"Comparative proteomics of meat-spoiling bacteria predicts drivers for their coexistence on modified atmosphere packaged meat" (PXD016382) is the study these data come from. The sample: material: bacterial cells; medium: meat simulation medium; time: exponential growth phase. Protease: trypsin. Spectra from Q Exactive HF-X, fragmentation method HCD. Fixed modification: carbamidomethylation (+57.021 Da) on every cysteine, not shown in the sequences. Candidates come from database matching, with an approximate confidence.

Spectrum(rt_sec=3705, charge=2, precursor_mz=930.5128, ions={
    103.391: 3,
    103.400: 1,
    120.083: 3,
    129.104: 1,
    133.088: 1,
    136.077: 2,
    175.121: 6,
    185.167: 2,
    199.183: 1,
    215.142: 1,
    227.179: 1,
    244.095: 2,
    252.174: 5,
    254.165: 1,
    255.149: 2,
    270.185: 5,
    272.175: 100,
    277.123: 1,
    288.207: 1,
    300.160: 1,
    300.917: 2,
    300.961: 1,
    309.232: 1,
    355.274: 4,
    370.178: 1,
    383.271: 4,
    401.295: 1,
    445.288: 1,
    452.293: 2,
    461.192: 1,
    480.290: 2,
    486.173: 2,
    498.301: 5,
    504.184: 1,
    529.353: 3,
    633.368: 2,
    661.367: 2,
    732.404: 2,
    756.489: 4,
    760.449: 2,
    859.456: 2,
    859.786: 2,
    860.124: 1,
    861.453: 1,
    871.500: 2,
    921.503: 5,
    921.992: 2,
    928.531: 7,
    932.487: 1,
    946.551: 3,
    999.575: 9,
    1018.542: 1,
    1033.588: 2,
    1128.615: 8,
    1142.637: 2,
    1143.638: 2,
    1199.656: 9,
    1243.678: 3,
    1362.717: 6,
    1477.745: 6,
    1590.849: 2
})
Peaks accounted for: [(175.121, "y1+ +R"), (288.207, "y2+ +L"), (401.295, "y3+ +L"), (529.353, "y5+ +GA"), (756.489, "y7+ +NI"), (871.500, "y8+ +D"), (928.531, "y9+ +G"), (999.575, "y10+ +A"), (1128.615, "y11+ +E"), (1199.656, "y12+ +A"), (1362.717, "y13+ +Y"), (1477.745, "y14+ +D"), (1590.849, "y15+ +L"), (270.185, "b2+ +K[Formyl]L"), (383.271, "b3+ +L"), (498.301, "b4+ +D"), (661.367, "b5+ +Y"), (732.404, "b6+ +A"), (861.453, "b7+ +E"), (932.487, "b8+ +A"), (252.174, "b2-H2O+"), (480.290, "b4-H2O+"), (129.104, "a1+"), (355.274, "a3+"), (633.368, "a5+"), (921.503, "parent-H2O++"), (921.992, "parent-NH3++"), (244.095, "int AGD"), (136.077, "Imm-Y")]
First choice: K[Formyl]LLDYAEAGDNIGALLR
Est. probability: 0.45
Lower-ranked matches: [Formyl]-KLLDYAEAGDNIGALLR (prob. 0.45)
The doubt is over which residue is modified.
Source protein: Elongation factor Tu (tuf, A0A1D2KGU1); Precursor neutral mass: 1859.011 Da